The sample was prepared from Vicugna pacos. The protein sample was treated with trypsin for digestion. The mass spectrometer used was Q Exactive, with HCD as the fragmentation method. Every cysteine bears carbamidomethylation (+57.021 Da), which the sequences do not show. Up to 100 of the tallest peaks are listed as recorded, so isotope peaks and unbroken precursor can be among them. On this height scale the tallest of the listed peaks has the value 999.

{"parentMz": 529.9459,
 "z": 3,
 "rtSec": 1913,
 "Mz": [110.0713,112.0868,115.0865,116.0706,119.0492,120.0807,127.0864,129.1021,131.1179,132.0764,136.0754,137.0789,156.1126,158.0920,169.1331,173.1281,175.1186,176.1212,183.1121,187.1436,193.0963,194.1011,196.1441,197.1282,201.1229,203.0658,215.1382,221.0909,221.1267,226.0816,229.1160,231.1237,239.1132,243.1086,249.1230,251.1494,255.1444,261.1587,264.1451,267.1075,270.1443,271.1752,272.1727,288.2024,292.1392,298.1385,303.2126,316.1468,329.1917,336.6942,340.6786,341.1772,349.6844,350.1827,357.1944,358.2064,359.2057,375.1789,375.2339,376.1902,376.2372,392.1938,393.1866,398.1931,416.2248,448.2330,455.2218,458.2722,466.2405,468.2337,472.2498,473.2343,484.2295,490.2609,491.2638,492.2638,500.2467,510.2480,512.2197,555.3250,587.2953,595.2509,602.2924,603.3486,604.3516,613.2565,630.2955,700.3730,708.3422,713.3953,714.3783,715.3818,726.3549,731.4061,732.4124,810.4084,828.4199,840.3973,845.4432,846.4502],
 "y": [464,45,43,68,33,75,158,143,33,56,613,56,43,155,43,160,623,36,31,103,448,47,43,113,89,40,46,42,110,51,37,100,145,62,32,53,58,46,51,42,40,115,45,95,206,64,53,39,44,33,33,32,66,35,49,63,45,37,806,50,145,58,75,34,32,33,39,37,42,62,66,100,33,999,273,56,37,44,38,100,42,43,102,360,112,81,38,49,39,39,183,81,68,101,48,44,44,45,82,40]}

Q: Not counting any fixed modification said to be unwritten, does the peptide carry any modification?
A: Yes, this peptide carries carbamylation on K3.

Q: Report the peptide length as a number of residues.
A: Number of residues: 13.

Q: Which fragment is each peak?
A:
- y1 +R, 175.1186
- y2 +I, 288.2024
- y3 +S, 375.2339
- y4 +D, 490.2609
- y5 +I, 603.3486
- y6 +Q, 731.4061
- y7 +N, 845.4432
- b2 +GY, 221.0909
- b3 +K[Carbamyl], 392.1938
- b5 +HT, 630.2955
- y1-NH3, 158.0920
- y2-NH3, 271.1752
- y3-NH3, 358.2064
- y4-H2O, 472.2498
- y4-NH3, 473.2343
- y6-H2O, 713.3953
- y6-NH3, 714.3783
- y6-H2O²⁺, 357.1944
- y7-NH3, 828.4199
- b4-NH3, 512.2197
- b6-NH3, 726.3549
- b7-NH3, 840.3973
- a2, 193.0963
- internal SI-CO, 173.1281
- internal SI-H2O, 183.1121
- internal TL-CO, 187.1436
- internal TL-H2O, 197.1282
- internal SI, 201.1229
- internal DS, 203.0658
- internal TL, 215.1382
- internal ID, 229.1160
- internal HT, 239.1132
- internal NQ, 243.1086
- internal IDS-H2O, 298.1385
- internal IDS, 316.1468
- internal HTLN, 466.2405
- imm(H), 110.0713
- imm(R-NH3), 112.0868
- imm(Y), 136.0754
- imm(Y)+i, 137.0789
- y1+i, 176.1212
- a2+i, 194.1011
- y3+i, 376.2372
- y4+i, 491.2638
- y4+2i, 492.2638
- y5+i, 604.3516
- y6-NH3+i, 715.3818
- y6+i, 732.4124
- y7+i, 846.4502

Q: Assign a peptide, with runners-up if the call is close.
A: {"GYK[Carbamyl]HTLNQIDSIR": "90%"}

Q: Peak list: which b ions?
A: b2, b3 and b5.